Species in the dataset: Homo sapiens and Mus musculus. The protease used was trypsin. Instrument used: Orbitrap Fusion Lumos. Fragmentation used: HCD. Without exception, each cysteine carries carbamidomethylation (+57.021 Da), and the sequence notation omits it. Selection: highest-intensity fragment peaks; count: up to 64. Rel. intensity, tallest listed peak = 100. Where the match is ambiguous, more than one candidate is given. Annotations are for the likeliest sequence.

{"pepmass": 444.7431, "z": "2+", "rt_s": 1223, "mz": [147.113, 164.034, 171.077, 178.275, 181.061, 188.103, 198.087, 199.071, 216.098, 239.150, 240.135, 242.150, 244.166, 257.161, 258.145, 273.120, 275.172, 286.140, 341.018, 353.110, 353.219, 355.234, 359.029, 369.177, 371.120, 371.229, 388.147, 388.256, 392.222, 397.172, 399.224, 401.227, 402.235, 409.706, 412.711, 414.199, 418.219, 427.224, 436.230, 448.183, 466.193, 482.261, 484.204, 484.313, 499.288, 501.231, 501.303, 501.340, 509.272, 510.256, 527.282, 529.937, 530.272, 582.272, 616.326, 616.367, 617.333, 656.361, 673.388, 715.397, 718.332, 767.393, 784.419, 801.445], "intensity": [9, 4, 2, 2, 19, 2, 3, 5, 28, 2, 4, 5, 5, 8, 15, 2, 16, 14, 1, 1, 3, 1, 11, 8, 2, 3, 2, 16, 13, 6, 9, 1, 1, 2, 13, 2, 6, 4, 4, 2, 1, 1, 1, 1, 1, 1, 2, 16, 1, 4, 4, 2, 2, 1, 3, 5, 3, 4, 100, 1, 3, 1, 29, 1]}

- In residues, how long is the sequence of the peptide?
  Length: 8 residues.

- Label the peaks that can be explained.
  y1 +K at 147.113, y2 +Q at 275.172, y3 +L at 388.256, y4 +I at 501.340, y5 +D at 616.367, y6 +G at 673.388, y7 +Q at 801.445, y7^2 at 401.227, b2 +SQ at 216.098, b3 +G at 273.120, b4 +D at 388.147, b5 +I at 501.231, y2-H2O at 257.161, y2-NH3 at 258.145, y3-NH3 at 371.229, y4-NH3 at 484.313, y6-NH3 at 656.361, y7-NH3 at 784.419, y7-H2O^2 at 392.222, b2-H2O at 198.087, b2-NH3 at 199.071, b4-NH3 at 371.120, b5-NH3 at 484.204, a2 at 188.103, precursor-NH3^2 at 436.230, internal LQ at 242.150, internal GDI at 286.140, internal ILQ at 355.234, internal GDIL at 399.224, internal QGDI at 414.199

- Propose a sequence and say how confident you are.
  SQGDILQK, probability 0.99

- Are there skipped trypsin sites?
  It has none.

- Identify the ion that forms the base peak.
  The signal at m/z 673.388 corresponds to y6, namely the last 6 residues (GDILQK), charge 1+.

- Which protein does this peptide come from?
  Intron Large complex component GCFC2 (GCFC2, P16383, Homo sapiens), residues 445 to 452.

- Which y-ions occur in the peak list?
  y1, y2, y3, y4, y5, y6 and y7.